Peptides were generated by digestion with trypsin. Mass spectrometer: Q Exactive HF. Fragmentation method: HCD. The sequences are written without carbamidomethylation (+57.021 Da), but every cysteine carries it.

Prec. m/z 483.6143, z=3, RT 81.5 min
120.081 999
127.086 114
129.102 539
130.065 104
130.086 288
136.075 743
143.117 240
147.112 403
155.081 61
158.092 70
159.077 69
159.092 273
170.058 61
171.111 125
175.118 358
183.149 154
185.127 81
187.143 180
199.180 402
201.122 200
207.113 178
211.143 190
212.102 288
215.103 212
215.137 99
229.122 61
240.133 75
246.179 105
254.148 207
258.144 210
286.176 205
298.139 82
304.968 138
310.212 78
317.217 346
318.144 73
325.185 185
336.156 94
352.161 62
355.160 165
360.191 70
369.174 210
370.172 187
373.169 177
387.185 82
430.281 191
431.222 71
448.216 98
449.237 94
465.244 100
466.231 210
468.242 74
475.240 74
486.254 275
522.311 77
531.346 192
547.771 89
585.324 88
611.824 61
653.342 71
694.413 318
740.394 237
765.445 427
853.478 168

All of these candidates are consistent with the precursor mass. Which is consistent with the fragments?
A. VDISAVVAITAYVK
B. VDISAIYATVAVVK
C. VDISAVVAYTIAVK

Answer: C

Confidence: 99%
Annotated peaks: y1 (147.112); y2 (246.179); y3 (317.217); y5 (531.346); y6 (694.413); y7 (765.445); b2 (215.103); b5 (486.254); b6 (585.324); y1-H2O (129.102); y1-NH3 (130.086); b5-H2O (468.242); internal SAV-H2O (240.133); internal SAV (258.144); internal TIA (286.176); internal AYT-H2O (318.144); internal AYT (336.156); internal DISA (387.185); internal AYTI (449.237); imm. Y (136.075)